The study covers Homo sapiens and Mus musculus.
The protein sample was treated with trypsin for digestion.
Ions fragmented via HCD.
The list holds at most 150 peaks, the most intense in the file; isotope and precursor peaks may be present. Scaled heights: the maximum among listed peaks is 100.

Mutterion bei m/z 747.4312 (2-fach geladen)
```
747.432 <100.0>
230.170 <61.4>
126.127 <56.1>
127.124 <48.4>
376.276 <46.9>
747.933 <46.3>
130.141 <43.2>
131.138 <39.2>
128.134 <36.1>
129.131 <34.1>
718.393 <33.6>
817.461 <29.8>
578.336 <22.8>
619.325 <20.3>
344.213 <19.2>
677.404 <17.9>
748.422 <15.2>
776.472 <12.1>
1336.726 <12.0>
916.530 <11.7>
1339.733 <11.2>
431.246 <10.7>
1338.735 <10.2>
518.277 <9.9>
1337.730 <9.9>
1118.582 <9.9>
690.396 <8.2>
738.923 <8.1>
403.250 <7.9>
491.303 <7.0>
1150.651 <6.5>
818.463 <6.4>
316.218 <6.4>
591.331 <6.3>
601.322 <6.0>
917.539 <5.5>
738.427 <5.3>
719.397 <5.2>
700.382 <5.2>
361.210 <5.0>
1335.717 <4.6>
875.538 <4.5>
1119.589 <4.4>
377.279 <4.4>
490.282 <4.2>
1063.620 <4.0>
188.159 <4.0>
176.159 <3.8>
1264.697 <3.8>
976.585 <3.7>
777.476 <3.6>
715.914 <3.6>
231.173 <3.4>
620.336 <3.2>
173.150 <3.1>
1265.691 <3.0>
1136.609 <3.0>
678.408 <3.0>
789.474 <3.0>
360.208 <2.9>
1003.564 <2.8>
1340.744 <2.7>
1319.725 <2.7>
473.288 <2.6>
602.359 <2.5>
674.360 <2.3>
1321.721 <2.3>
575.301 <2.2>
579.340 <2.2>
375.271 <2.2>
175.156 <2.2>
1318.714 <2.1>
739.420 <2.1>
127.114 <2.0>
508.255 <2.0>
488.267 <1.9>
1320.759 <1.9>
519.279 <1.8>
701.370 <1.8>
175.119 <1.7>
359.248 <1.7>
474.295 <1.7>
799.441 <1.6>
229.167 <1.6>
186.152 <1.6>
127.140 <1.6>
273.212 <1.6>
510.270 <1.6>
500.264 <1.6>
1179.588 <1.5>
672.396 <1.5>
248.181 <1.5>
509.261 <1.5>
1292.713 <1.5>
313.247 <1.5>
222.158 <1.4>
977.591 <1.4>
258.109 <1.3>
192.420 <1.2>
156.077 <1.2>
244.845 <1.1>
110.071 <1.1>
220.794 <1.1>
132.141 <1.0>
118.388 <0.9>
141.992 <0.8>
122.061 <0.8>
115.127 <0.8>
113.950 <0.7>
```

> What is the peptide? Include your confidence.
[TMT6plex]-NSSTVVVSDK[TMT6plex]
Estimated probability: 99%
Competing matches: -

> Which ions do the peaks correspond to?
376.276 (y_1), 491.303 (y_2), 578.336 (y_3), 677.404 (y_4), 776.472 (y_5), 875.538 (y_6), 976.585 (y_7), 1063.620 (y_8), 1150.651 (y_9), 344.213 (b_1), 431.246 (b_2), 518.277 (b_3), 619.325 (b_4), 718.393 (b_5), 817.461 (b_6), 916.530 (b_7), 1003.564 (b_8), 1118.582 (b_9), 359.248 (y_1-NH3), 473.288 (y_2-H2O), 500.264 (b_3-H2O), 700.382 (b_5-H2O), 701.370 (b_5-NH3), 316.218 (a_1), 403.250 (a_2), 490.282 (a_3), 591.331 (a_4), 690.396 (a_5), 738.427 (p-H2O++), 738.923 (p-NH3++), 747.432 (p++), 230.170 (cleaved tag), 126.127 (reporter), 127.124 (reporter), 128.134 (reporter), 129.131 (reporter), 130.141 (reporter), 131.138 (reporter), 132.141 (reporter isotope), 231.173 (cleaved tag isotope), 377.279 (y_1 isotope), 474.295 (y_2-H2O isotope), 519.279 (b_3 isotope), 579.340 (y_3 isotope), 678.408 (y_4 isotope), 719.397 (b_5 isotope), 739.420 (p-NH3++ isotope), 747.933 (p++ isotope), 777.476 (y_5 isotope), 818.463 (b_6 isotope), 917.539 (b_7 isotope), 977.591 (y_7 isotope), 1119.589 (b_9 isotope)